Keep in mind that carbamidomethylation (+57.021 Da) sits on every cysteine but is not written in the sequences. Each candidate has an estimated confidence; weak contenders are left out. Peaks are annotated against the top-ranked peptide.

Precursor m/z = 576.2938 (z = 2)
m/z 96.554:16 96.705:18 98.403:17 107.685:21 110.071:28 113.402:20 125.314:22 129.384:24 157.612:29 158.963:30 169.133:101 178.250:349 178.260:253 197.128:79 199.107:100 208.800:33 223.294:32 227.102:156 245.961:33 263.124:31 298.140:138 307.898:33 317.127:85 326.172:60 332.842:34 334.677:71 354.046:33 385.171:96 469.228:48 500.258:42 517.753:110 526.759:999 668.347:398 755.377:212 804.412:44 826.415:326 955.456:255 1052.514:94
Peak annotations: y10++ = 526.759; y6+ = 668.347; y8+ = 826.415; y9+ = 955.456; y7+ = 755.377; int(PE) = 227.102; int(PEA) = 298.140; y10-H2O++ = 517.753; a2+ = 169.133; int(PE-CO) = 199.107; int(PEAS) = 385.171; y10+ = 1052.514; b2+ = 197.128; y6++ = 334.677; b3+ = 326.172; y9-H2O++ = 469.228; y4+ = 500.258; immonium H = 110.071
First choice: VPEASPAHTSR
ID confidence: near certain, 99%
Competing matches: -
PTMs: none
Molecular formula: C48H78N16O17
Intensity explained: 74%
Bond coverage: 6 of 10
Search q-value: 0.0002
Protein: Acyl-CoA dehydrogenase family member 10 (ACAD10, Q6JQN1)
Protein positions: 639-649
Species: Homo sapiens
Observed mass: 1150.573 Da
Termini: one end was not made by the enzyme

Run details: The sample was taken from Homo sapiens. The sample: material: cell lysate affinity pull-down; extract: anti-HA pull-down. The enzyme used for digestion was trypsin. The instrument in this experiment was Orbitrap Fusion Lumos; ions were fragmented by HCD.